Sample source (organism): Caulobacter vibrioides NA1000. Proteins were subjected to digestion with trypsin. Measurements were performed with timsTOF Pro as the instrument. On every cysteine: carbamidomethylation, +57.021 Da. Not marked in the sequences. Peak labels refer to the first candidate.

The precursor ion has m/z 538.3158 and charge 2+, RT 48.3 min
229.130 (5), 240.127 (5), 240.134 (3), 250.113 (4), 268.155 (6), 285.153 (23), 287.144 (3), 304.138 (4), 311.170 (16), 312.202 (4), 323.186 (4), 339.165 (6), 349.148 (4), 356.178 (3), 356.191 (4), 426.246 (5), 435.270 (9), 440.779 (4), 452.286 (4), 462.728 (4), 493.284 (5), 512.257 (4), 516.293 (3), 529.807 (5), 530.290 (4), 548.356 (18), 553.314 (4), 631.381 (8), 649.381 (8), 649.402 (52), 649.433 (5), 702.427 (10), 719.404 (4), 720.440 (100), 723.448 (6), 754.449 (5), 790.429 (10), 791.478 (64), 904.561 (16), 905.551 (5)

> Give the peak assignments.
[(435.270, "y3 +LFR"), (548.356, "y4 +L"), (649.402, "y5 +T"), (720.440, "y6 +A"), (791.478, "y7 +A"), (904.561, "y8 +L"), (285.153, "b3 +GNL"), (356.191, "b4 +A"), (754.449, "b8"), (702.427, "y6-H2O"), (339.165, "b4-NH3"), (529.807, "precursor-NH3++")]

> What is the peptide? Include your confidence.
GNLAATLLFR 0.99

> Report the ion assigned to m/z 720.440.
The ion y6 accounts for m/z 720.440: the last 6 residues (ATLLFR), charge 1+.

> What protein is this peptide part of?
biotin--[biotin carboxyl-carrier protein] ligase (CCNA_02014, A0A0H3C9M0), residues 60 to 69.

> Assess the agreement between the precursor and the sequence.
Calculated m/z: 538.3166; error: -1.4 ppm.